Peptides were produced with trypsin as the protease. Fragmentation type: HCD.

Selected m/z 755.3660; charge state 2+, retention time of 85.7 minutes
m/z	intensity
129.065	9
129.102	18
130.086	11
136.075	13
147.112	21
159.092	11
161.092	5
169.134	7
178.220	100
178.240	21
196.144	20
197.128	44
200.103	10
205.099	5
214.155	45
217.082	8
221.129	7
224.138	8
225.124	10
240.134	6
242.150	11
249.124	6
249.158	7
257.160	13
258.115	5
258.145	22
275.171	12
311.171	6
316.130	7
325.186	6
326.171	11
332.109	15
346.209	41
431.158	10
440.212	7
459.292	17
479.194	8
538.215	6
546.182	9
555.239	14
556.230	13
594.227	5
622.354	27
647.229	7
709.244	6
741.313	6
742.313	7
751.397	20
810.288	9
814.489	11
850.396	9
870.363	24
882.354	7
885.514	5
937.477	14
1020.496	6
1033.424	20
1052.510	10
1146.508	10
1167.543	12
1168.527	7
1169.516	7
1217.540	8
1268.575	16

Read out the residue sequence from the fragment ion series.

The 2+ precursor at m/z 755.3660 corresponds to a neutral mass of 1508.717 Da.

In the y series, reading runs from the C-terminus and begins at water plus a proton (19.018):
y1 147.112: +128.094 = K
y2 275.171: +128.059 = Q
y3 346.209: +71.038 = A
y4 459.292: +113.083 = L/I
y5 622.354: +163.062 = Y
y6 751.397: +129.043 = E
y7 937.477: +186.080 = W
y8 1052.510: +115.033 = D
y10 1268.575: +216.065 = tentatively D + T, or E + S, order unknown
Gap between the last y ion and the whole peptide (MH+): 241.15 = tentatively L/I + Q, order unknown

These singly charged ions give only part of the sequence: <gap 241.15><gap 216.065>DWEYLAQK. I and L are not distinguished.

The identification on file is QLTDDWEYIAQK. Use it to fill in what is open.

241.15 = QL (calculated 241.143)
216.065 = TD (calculated 216.075)
Total: 1508.715 Da calculated, 1508.717 Da from the precursor.

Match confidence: 99%
Matched peaks:
129.102  y1-H2O
130.086  y1-NH3
136.075  Imm-Y
147.112  y1
159.092  Imm-W
200.103  int AQ
214.155  a2
217.082  int TD
224.138  b2-H2O
225.124  b2-NH3
242.150  b2
257.160  y2-H2O
258.145  y2-NH3
275.171  y2
316.130  int WE
325.186  b3-H2O
326.171  b3-NH3
332.109  int TDD
346.209  y3
431.158  int DWE
440.212  b4-H2O
459.292  y4
479.194  int WEY
546.182  int DDWE
555.239  b5-H2O
556.230  b5-NH3
622.354  y5
741.313  b6-H2O
751.397  y6
870.363  b7-H2O
937.477  y7
1033.424  b8-H2O
1052.510  y8
1146.508  b9-H2O
1217.540  b10-H2O
1268.575  y10